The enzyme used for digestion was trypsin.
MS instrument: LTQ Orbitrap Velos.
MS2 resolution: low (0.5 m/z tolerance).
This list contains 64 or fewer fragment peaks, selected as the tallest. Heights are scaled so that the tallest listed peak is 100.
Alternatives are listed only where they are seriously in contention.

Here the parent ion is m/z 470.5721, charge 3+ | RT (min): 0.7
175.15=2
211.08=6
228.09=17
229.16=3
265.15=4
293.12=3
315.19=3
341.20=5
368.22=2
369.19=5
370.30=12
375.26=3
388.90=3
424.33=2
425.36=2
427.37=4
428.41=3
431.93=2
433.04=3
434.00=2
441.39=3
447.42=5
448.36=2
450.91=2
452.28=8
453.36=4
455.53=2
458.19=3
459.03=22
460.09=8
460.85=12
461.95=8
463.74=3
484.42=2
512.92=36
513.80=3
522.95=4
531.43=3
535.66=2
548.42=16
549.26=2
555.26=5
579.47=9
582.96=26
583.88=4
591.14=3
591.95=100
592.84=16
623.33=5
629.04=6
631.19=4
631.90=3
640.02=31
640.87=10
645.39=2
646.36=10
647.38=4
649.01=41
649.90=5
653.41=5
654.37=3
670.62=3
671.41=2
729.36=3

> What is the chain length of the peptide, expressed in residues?
It contains 13 residues.

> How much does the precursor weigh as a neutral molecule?
The expression (m/z − 1.00728) × 3 evaluates to 1408.694 Da.

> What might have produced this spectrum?
* INSAGLDLANEHR (99%)

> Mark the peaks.
175.15 = y1 | 228.09 = b2 | 315.19 = b3 | 370.30 = y6++ | 512.92 = y9++ | 548.42 = y10++ | 555.26 = y4 | 582.96 = y11-H2O++ | 591.95 = y11++ | 640.02 = y12-H2O++ | 649.01 = y12++